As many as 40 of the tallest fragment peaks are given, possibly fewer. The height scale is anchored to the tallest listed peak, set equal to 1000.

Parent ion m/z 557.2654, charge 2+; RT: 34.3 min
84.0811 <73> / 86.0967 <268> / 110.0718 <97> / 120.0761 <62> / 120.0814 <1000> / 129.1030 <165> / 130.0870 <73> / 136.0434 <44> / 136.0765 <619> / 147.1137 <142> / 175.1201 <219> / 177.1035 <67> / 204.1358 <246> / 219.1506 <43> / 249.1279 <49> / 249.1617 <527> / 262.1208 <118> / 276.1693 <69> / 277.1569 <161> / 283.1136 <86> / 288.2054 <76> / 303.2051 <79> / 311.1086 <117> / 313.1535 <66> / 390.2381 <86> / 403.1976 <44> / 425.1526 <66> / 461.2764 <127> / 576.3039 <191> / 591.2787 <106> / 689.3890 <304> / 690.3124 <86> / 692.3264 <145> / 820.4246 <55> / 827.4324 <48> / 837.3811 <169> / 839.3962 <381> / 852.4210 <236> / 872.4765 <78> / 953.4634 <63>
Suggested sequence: GGFM(diox)LDASVGK
P(correct): 90%
Monoisotopic mass: 1112.5172 Da
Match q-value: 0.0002
Order not fixed by the main ion series: G1-F3
Annotation: 120.08 -> F immonium; 689.39 -> y7; 86.10 -> L/I immonium; 204.14 -> y2; 852.42 -> y8; 576.30 -> y6; 129.10 -> y1-H2O; 147.11 -> y1; 461.28 -> y5; 262.12 -> b3; 311.11 -> int FM(diox); 390.24 -> y4; 283.11 -> int FM(diox)-CO; 303.21 -> y3; 84.08 -> K-NH3 immonium; 130.09 -> y1-NH3; 425.15 -> b4

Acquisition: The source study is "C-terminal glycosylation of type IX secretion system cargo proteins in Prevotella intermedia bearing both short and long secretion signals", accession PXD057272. Sample origin: Prevotella intermedia ATCC 25611 = DSM 20706. The study characterises C-terminal glycosylation and signal cleavage of type IX secretion system cargo proteins in Prevotella intermedia, which carry short or long C-terminal signal domains. Membrane and outer membrane vesicle fractions were partially deglycosylated, separated by SDS-PAGE into gel segments and analysed by LC-MS/MS; culture fluid proteins below 10 kDa were analysed to locate cleavage sites. Anaerobic culture 24 h; membrane, vesicle and culture fluid fractions; partial TFMS deglycosylation; SDS-PAGE into 12 gel segments, in-gel trypsin digestion; nanoLC-MS/MS on Orbitrap Fusion Lumos with FAIMS (-25/-45 V), HCD and targeted CID. Protease: trypsin. Spectra were acquired on Orbitrap Fusion Lumos.